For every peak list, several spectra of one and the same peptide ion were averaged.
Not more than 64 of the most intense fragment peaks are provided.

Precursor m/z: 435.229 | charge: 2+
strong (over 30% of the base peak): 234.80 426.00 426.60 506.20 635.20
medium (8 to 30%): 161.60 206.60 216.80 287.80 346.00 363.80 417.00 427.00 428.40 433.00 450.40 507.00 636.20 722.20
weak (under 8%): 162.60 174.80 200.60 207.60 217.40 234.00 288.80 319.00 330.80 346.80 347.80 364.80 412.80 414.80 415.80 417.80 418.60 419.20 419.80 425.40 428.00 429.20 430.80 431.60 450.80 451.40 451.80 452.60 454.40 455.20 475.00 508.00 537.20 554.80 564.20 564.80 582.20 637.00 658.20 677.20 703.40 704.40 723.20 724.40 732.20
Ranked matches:
  FSEAFLR - good
Mods: none | Elemental formula: C41H60N10O11 | Calculated monoisotopic mass: 868.4443 Da | Intensity explained: 55% | Bond coverage: 5 of 6
Fragment annotation: 174.80 [y(1)+] | 216.80 [b(2)-H2O+] | 234.80 [b(2)+] | 287.80 [y(2)+] | 346.00 [b(3)-H2O+] | 363.80 [b(3)+] | 364.80 [b(3)+ isotope] | 417.00 [b(4)-H2O+ or y(3)-H2O+] | 426.00 [precursor-H2O++] | 506.20 [y(4)+] | 635.20 [y(5)+] | 636.20 [y(5)+ isotope] | 677.20 [b(6)-H2O+] | 722.20 [y(6)+] | 723.20 [y(6)+ isotope]

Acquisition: Sampled organism(s): Danio rerio. Acquired with CID fragmentation. MS2 resolution: low (0.5 m/z tolerance).